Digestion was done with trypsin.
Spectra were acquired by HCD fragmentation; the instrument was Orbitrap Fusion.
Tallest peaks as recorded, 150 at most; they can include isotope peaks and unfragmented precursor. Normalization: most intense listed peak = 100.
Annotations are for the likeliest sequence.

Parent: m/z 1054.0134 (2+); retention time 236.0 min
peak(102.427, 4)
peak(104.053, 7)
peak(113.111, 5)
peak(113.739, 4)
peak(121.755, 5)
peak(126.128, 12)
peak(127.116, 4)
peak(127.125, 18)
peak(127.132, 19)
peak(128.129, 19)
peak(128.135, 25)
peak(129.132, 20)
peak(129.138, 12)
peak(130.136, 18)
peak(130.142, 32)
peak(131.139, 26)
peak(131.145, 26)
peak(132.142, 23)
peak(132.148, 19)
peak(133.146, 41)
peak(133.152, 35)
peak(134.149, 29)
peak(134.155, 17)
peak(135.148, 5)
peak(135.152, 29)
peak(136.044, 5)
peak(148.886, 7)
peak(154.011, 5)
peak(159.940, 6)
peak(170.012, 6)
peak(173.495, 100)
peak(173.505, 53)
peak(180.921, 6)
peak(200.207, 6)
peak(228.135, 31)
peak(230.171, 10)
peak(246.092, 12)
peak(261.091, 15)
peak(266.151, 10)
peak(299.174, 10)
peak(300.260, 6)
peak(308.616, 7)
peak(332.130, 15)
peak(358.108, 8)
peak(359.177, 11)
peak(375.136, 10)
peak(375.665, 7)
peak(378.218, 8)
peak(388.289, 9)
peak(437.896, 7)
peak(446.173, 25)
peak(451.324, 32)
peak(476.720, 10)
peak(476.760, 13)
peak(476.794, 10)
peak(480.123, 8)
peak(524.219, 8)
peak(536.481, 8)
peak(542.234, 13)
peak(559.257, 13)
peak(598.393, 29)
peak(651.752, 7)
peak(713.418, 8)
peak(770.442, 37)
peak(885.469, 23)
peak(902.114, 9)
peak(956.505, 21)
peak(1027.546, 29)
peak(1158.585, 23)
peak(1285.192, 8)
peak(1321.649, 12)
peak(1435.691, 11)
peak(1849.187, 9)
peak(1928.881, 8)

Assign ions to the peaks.
451.32 (y1 +K[TMTpro]), 598.39 (y2 +F), 713.42 (y3 +D), 770.44 (y4 +G), 885.47 (y5 +D), 956.51 (y6 +A), 1027.55 (y7 +A), 1158.59 (y8 +M), 1321.65 (y9 +Y), 1435.69 (y10 +N), 228.14 (b2 +LN), 359.18 (b3 +M), 559.26 (b5 +EA), 542.23 (b5-NH3), 299.17 (internal-AIN), 332.13 (internal-MEA), 375.14 (internal-NME), 446.17 (internal-NMEA), 104.05 (imm. M), 126.13 (tag reporter), 127.13 (tag reporter), 127.13 (tag reporter), 128.13 (tag reporter), 128.14 (tag reporter), 129.13 (tag reporter), 129.14 (tag reporter), 130.14 (tag reporter), 130.14 (tag reporter), 131.14 (tag reporter), 131.15 (tag reporter), 132.14 (tag reporter), 132.15 (tag reporter), 133.15 (tag reporter), 133.15 (tag reporter), 134.15 (tag reporter), 134.16 (tag reporter), 135.15 (tag reporter), 135.15 (tag reporter)

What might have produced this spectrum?
LNMEAINYMAADGDFK[TMTpro]
P(correct): 99%

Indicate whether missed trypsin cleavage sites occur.
Count: 0.

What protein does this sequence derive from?
Galectin-1 (Lgals1, P16045), residues 113 to 128.

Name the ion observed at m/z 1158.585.
m/z 1158.585 represents y8, namely the last 8 residues (MAADGDFK), charge 1+.